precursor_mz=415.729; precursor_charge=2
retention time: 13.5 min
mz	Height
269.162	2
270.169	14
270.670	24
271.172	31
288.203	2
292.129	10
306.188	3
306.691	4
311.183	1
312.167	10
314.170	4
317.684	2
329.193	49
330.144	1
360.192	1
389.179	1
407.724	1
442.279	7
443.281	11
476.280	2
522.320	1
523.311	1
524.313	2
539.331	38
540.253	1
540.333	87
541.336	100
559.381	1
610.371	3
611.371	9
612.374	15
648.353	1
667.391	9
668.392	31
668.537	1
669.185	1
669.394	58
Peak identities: 329.19 [y3] | 442.28 [y4] | 539.33 [y5] | 270.17 [y5²⁺] | 610.37 [y6] | 667.39 [y7] | 292.13 [b3] | 389.18 [b4] | 311.18 [y3-H2O] | 312.17 [y3-NH3]
ID: YGAPLPGR (high, 99%)
Mods: none
Molecular formula: C38H59N11O10
Explained intensity: 26%
Bond coverage: 5 of 7
Residues whose order the peaks leave open: P6-R8

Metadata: This sample is of Myxococcus xanthus origin. Digested with trypsin. Spectra from Orbitrap Exploris 480, fragmentation method HCD.